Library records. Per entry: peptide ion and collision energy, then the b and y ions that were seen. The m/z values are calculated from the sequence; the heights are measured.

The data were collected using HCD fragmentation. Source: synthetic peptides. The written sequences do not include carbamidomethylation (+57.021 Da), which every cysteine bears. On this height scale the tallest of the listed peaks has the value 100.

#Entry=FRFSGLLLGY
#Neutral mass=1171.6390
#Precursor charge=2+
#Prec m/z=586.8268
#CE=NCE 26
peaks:
[182.081,38] [y1]
[239.103,77] [y2]
[304.177,1] [b2]
[352.187,22] [y3]
[354.695,2] [b6 2+]
[411.237,11] [b7 2+]
[465.271,5] [y4]
[467.779,9] [b8 2+]
[496.290,6] [b9 2+]
[538.277,2] [b4]
[595.299,2] [b5]
[708.383,25] [b6]
[821.467,100] [b7]
[934.551,85] [b8]
[991.572,33] [b9]
//

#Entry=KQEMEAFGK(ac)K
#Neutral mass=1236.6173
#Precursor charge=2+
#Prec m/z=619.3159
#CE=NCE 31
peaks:
[147.113,24] [y1]
[257.161,13] [b2]
[317.218,22] [y2]
[374.240,48] [y3]
[386.203,10] [b3]
[517.244,5] [b4]
[521.308,35] [y4]
[546.263,23] [b9 2+]
[555.268,3] [y9 2+]
[592.345,38] [y5]
[646.286,6] [b5]
[717.324,7] [b6]
[721.388,27] [y6]
[852.428,41] [y7]
[864.392,9] [b7]
[921.413,11] [b8]
[981.471,100] [y8]
[1091.519,24] [b9]
[1109.530,62] [y9]
//

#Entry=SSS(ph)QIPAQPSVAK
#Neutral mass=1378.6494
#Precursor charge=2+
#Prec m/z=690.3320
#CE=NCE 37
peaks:
[147.113,4] [y1]
[218.150,9] [y2]
[317.218,4] [y3]
[342.070,2] [b3]
[399.229,3] [y8 2+]
[404.250,3] [y4]
[470.128,3] [b4]
[501.303,68] [y5]
[583.212,2] [b5]
[629.362,4] [y6]
[700.399,6] [y7]
[797.452,100] [y8]
[910.536,9] [y9]
[1038.594,2] [y10]
//

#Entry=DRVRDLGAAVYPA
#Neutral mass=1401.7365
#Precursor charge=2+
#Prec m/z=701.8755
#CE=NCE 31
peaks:
[187.108,100] [y2]
[272.135,4] [b2]
[350.171,31] [y3]
[371.204,2] [b3]
[406.722,1] [b7 2+]
[442.241,5] [b8 2+]
[477.759,21] [b9 2+]
[527.305,61] [b4]
[608.825,99] [b11 2+]
[642.332,20] [b5]
[644.362,53] [y12 2+]
[657.352,11] [b12 2+]
[761.419,4] [y8]
[954.512,2] [b9]
[1053.580,8] [b10]
[1131.616,2] [y11]
[1216.643,11] [b11]
//

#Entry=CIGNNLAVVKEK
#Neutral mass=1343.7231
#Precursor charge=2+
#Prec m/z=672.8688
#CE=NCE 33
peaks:
[147.113,21] [y1]
[274.122,42] [b2]
[276.155,24] [y2]
[331.143,16] [b3]
[404.250,43] [y3]
[445.186,5] [b4]
[503.319,45] [y4]
[507.801,3] [y9 2+]
[536.311,8] [y10 2+]
[559.229,4] [b5]
[592.854,7] [y11 2+]
[602.387,20] [y5]
[743.350,4] [b7]
[786.508,16] [y7]
[842.419,3] [b8]
[900.551,14] [y8]
[941.487,3] [b9]
[1014.594,13] [y9]
[1069.582,2] [b10]
[1071.616,100] [y10]
[1184.700,3] [y11]
//

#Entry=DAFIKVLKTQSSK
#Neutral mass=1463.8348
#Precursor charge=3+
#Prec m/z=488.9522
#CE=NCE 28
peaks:
[147.113,5] [y1]
[187.071,23] [b2]
[234.145,3] [y2]
[275.645,5] [y5 2+]
[321.177,4] [y3]
[334.140,14] [b3]
[339.693,5] [y6 2+]
[396.235,3] [y7 2+]
[445.769,6] [y8 2+]
[447.224,4] [b4]
[449.235,4] [y4]
[508.811,1] [b9 2+]
[509.816,38] [y9 2+]
[550.283,20] [y5]
[566.358,45] [y10 2+]
[639.893,100] [y11 2+]
[674.387,6] [b6]
[675.411,6] [y12 2+]
[678.378,8] [y6]
[787.471,4] [b7]
[791.462,6] [y7]
[890.531,7] [y8]
[1018.626,2] [y9]
//

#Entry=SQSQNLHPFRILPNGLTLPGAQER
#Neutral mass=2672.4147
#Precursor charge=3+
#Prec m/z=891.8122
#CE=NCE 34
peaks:
[175.119,27] [y1]
[216.098,48] [b2]
[303.130,8] [b3]
[304.162,2] [y2]
[329.169,9] [y6 2+]
[431.188,2] [b4]
[503.257,3] [y4]
[545.231,8] [b5]
[560.279,11] [y5]
[598.302,30] [b10 2+]
[626.836,2] [y12 2+]
[654.844,9] [b11 2+]
[657.331,73] [y6]
[658.315,31] [b6]
[711.386,8] [b12 2+]
[770.416,13] [y7]
[795.374,19] [b7]
[817.970,4] [y15 2+]
[845.445,2] [b15 2+]
[871.463,27] [y8]
[891.505,8] [y16 2+]
[901.987,2] [b16 2+]
[940.031,100] [y17 2+]
[984.547,6] [y9]
[1008.560,49] [y18 2+]
[1009.053,51] [b18 2+]
[1041.569,12] [y10]
[1057.579,2] [b19 2+]
[1065.103,14] [y19 2+]
[1122.124,11] [y20 2+]
[1155.612,8] [y11]
[1186.153,7] [y21 2+]
[1229.669,18] [y22 2+]
[1252.664,51] [y12]
[1365.749,4] [y13]
[1421.765,7] [b12]
[1478.833,4] [y14]
//

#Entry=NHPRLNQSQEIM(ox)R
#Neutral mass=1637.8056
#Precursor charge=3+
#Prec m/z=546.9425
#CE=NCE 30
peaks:
[175.119,3] [y1]
[252.109,44] [b2]
[366.699,2] [b6 2+]
[430.728,3] [b7 2+]
[435.238,2] [y3]
[474.244,2] [b8 2+]
[538.273,1] [b9 2+]
[564.281,4] [y4]
[602.794,3] [b10 2+]
[645.833,2] [y10 2+]
[692.340,4] [y5]
[694.359,100] [y11 2+]
[762.889,1] [y12 2+]
[779.372,3] [y6]
//

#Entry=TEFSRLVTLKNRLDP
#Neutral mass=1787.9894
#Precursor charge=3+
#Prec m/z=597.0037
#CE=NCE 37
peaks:
[116.071,39] [y1]
[231.098,53] [y2]
[311.153,10] [b5 2+]
[367.695,4] [b6 2+]
[371.714,9] [y6 2+]
[614.326,43] [y5]
[621.299,24] [b5]
[706.423,26] [y12 2+]
[723.415,21] [b12 2+]
[734.383,12] [b6]
[742.421,42] [y6]
[779.957,100] [y13 2+]
[833.452,21] [b7]
[837.470,38] [b14 2+]
[844.478,30] [y14 2+]
[855.505,22] [y7]
[934.499,27] [b8]
[956.552,28] [y8]
[1047.583,7] [b9]
//

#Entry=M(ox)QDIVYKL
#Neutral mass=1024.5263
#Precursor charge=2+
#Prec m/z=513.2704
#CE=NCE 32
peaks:
[132.102,39] [y1]
[260.197,100] [y2]
[276.101,42] [b2]
[391.128,66] [b3]
[423.260,70] [y3]
[504.212,68] [b4]
[522.329,30] [y4]
[603.281,25] [b5]
[635.413,26] [y5]
[750.440,30] [y6]
[878.498,6] [y7]
//

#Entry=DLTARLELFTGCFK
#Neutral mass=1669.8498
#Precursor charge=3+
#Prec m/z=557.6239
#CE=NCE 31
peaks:
[147.113,4] [y1]
[229.118,15] [b2]
[294.181,7] [y2]
[306.644,2] [y5 2+]
[330.166,2] [b3]
[380.178,2] [y6 2+]
[400.219,1] [b7 2+]
[454.212,3] [y3]
[511.233,15] [y4]
[557.304,4] [b5]
[612.281,27] [y5]
[635.834,2] [y10 2+]
[670.388,2] [b6]
[671.353,17] [y11 2+]
[721.877,100] [y12 2+]
[759.349,14] [y6]
[799.431,14] [b7]
[872.433,5] [y7]
[912.515,10] [b8]
[1059.583,2] [b9]
//

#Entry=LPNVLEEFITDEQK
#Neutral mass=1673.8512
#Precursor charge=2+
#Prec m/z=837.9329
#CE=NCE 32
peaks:
[147.113,15] [y1]
[211.144,32] [b2]
[275.171,22] [y2]
[325.187,63] [b3]
[404.214,23] [y3]
[424.255,93] [b4]
[519.241,43] [y4]
[537.340,16] [b5]
[620.289,77] [y5]
[666.382,12] [b6]
[733.373,39] [y6]
[781.391,42] [y13 2+]
[795.425,13] [b7]
[880.441,47] [y7]
[942.493,16] [b8]
[1009.484,51] [y8]
[1055.577,4] [b9]
[1138.526,86] [y9]
[1251.610,100] [y10]
[1271.652,2] [b11]
[1350.679,25] [y11]
[1464.722,30] [y12]
[1561.774,4] [y13]
//

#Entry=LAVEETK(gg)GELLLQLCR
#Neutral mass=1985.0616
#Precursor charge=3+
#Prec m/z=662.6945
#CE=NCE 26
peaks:
[175.119,6] [y1]
[185.128,19] [b2]
[284.197,7] [b3]
[335.150,8] [y2]
[345.192,6] [y5 2+]
[443.237,10] [b7 2+]
[448.234,17] [y3]
[458.276,3] [y7 2+]
[542.282,7] [b5]
[576.292,34] [y4]
[592.812,4] [b10 2+]
[643.330,8] [b6]
[649.354,12] [b11 2+]
[689.376,39] [y5]
[722.901,9] [y11 2+]
[787.422,11] [y12 2+]
[802.460,17] [y6]
[851.943,10] [y13 2+]
[885.468,100] [b7]
[901.477,25] [y14 2+]
[915.544,4] [y7]
[936.996,26] [y15 2+]
[1071.532,7] [b9]
[1101.609,6] [y9]
[1184.616,6] [b10]
[1297.700,6] [b11]
//